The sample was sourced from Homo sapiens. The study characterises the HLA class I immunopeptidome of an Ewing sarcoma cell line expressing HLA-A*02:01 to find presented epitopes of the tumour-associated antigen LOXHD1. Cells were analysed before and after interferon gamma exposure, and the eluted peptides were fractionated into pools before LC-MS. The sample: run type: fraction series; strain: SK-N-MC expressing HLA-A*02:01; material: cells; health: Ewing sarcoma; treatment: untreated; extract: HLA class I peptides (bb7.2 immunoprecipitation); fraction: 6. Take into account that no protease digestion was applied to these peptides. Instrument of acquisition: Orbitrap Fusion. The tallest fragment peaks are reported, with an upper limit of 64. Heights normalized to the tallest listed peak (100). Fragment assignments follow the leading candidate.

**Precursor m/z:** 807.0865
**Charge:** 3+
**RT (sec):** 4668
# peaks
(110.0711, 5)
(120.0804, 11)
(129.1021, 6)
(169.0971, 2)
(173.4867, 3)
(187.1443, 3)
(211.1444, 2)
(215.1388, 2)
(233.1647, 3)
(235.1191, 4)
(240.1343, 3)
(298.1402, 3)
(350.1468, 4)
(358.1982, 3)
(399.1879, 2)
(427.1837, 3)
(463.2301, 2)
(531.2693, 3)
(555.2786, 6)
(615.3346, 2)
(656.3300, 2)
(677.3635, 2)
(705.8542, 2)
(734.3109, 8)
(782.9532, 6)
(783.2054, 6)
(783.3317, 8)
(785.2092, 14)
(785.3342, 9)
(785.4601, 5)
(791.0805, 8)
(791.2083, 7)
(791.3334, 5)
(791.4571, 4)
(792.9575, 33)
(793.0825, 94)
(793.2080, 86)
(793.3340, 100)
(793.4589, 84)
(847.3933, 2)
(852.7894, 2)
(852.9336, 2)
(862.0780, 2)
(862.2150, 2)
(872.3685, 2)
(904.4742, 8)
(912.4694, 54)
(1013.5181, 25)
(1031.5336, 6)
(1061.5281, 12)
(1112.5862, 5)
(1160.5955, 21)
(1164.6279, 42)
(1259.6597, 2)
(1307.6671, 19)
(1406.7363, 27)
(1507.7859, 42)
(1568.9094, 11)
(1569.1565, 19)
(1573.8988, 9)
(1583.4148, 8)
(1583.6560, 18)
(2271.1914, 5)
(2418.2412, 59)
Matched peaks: 358.1982 -> y3, 615.3346 -> y5, 912.4694 -> y8, 1013.5181 -> y9, 1112.5862 -> y10, 1259.6597 -> y11, 215.1388 -> b2, 677.3635 -> b6, 1061.5281 -> b10, 531.2693 -> b10++, 1160.5955 -> b11, 1307.6671 -> b12, 1406.7363 -> b13, 1507.7859 -> b14, 1031.5336 -> b19++, 187.1443 -> a2, 298.1402 -> internal PAE, 350.1468 -> internal PHD, 399.1879 -> internal TPAE, 427.1837 -> internal PAEE, 463.2301 -> internal LPHD, 555.2786 -> internal PAEEK, 110.0711 -> immonium H, 120.0804 -> immonium F
Proposed peptide: TLLPHDPTADVFVTPAEEKPIE
Conf.: strong, 90%
Mods: none
Calculated monoisotopic mass: 2418.2319 Da
Mass error: +2.4 ppm
Bond coverage: 9 of 21
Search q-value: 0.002
Taxon: Homo sapiens
Precursor neutral mass: 2418.238 Da
Order not shown by the fragments: T1-L2, L3-D6, P7-D10, P15-E17, E18-K19, P20-E22